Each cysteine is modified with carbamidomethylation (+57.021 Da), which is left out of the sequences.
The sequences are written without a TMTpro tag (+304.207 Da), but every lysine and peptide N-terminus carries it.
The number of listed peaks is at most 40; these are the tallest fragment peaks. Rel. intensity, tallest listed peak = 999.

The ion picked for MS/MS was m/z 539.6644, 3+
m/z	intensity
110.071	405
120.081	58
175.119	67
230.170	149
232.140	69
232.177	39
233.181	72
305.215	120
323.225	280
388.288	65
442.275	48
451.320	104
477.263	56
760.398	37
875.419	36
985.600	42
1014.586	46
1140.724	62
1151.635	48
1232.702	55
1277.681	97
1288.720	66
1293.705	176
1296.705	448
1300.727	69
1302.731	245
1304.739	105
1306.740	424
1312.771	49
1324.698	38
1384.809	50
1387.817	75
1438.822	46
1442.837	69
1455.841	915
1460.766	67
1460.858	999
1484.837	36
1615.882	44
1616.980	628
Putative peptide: GDKAGEK
Conf.: 0.80
Measured neutral mass: 1615.971 Da
Peak identities: y1 +K at 451.32; y5 at 1140.72; b2 +GD at 477.26; prec at 1616.98; intact tag at 305.22

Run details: Species sampled: Rattus norvegicus. Sample conditions: material: hippocampus; time: young adult (8 weeks old at start); tmt mix: ethanol gavage and water gavage rats; fraction: 4. Proteins were cut into peptides with trypsin. Spectrometer: Q Exactive HF.